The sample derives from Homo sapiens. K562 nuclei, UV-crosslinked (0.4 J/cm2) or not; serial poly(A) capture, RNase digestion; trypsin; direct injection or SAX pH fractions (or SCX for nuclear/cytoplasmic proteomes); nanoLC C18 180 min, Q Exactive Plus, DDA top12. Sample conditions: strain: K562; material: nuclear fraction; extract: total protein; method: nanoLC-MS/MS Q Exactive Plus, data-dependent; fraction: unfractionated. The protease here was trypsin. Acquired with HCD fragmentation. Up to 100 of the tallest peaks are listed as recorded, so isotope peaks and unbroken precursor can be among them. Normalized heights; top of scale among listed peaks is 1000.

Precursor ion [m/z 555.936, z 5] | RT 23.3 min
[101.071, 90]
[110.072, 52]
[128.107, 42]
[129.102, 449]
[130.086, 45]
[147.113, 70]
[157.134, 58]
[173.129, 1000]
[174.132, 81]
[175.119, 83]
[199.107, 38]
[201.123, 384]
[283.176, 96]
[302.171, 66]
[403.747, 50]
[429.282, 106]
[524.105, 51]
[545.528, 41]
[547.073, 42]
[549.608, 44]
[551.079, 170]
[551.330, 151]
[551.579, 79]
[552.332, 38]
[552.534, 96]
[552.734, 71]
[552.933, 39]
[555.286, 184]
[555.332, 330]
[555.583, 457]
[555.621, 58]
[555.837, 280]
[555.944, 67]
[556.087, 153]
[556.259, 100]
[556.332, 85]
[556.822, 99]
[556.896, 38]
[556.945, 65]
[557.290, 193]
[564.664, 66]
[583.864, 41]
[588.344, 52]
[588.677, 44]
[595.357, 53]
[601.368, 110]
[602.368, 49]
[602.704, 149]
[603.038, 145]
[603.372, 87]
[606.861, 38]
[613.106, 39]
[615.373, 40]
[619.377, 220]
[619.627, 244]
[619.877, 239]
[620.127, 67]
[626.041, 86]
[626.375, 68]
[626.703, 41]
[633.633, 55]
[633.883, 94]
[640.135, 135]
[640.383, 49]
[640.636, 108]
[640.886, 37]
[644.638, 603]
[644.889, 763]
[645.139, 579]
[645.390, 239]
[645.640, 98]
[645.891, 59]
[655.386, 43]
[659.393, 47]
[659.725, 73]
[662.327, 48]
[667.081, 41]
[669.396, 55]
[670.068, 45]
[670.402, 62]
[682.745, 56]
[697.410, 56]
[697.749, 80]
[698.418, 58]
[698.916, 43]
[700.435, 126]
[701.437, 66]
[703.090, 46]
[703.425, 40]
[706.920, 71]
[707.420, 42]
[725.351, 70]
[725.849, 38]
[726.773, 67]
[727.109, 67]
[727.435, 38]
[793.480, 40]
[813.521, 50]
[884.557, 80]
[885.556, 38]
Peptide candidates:
* TVTPAKAVTTPGKKGATPGKALVATPGKK [99%]
Modified residues: none
Formula: C124H219N35O36
Calculated monoisotopic mass: 2774.6382 Da
Bonds covered: 14 of 28
Protein: Nucleolin (NCL, P19338)
Residues: 97-125
Species: Homo sapiens
Neutral mass: 2774.644 Da
Residues whose order the peaks leave open: T1-V2, P4-K6, P11-K14, G15-T17, P18-K20, A24-T25, P26-K28
Annotation:
  173.129 a2
  129.102 y1-H2O
  201.123 b2
  602.704 y19(3+)
  603.038 y19(3+)+i
  700.435 y7
  601.368 y6
  429.282 y4
  552.534 precursor-NH3(5+)
  283.176 internal PGK
  603.372 y19(3+)+2i
  174.132 a2+i
  884.557 y9
  552.734 precursor-NH3(5+)+i
  147.113 y1
  726.773 y23(3+)
  727.109 y23(3+)+i
  302.171 b3
  701.437 y7+i
  670.402 y21(3+)+i
  698.418 y15(2+)
  669.396 b7
  813.521 y8
  602.368 y6+i
  703.090 y22(3+)
  130.086 y1-NH3
  670.068 y21(3+)
  698.916 y15(2+)+i
  583.864 y12(2+)
  703.425 y22(3+)+i
  552.933 precursor-NH3(5+)+2i
  885.556 y9+i